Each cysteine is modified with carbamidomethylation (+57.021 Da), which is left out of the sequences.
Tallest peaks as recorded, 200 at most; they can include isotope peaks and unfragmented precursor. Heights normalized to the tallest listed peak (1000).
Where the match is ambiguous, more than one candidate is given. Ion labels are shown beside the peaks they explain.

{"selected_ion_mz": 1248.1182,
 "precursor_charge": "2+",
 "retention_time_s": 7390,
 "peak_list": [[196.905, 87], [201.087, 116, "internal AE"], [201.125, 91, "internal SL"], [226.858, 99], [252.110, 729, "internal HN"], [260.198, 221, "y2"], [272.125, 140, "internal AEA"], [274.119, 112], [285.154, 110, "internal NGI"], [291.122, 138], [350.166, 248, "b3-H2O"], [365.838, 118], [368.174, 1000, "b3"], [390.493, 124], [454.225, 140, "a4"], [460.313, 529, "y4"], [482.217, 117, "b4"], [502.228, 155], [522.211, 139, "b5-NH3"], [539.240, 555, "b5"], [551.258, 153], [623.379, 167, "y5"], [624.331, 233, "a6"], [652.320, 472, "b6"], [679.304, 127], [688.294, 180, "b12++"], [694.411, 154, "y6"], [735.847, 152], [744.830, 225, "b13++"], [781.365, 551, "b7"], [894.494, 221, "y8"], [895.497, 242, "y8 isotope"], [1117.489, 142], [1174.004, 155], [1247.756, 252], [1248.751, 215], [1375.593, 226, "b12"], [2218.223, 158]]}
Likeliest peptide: MVHNGIEYGDMQLIAEAYSLLK, 99%
PTMs: none | Molecular formula: C111H175N27O34S2 | Cleavages seen: 12 of 21 | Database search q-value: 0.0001 | Observed mass: 2494.222 Da

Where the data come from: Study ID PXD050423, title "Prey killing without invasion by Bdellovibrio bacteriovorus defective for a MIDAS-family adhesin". Sample conditions: organism: Escherichia coli prey with Bdellovibrio bacteriovorus predator; strain: B. bacteriovorus HD100 Δbd0875 on E. coli S17-1; material: empty bdelloplasts enriched by Percoll gradient; genotype: predator deletion of bd0875 (MIDAS adhesin). Proteins were subjected to digestion with trypsin. Spectra were acquired by HCD fragmentation; the instrument was Q Exactive.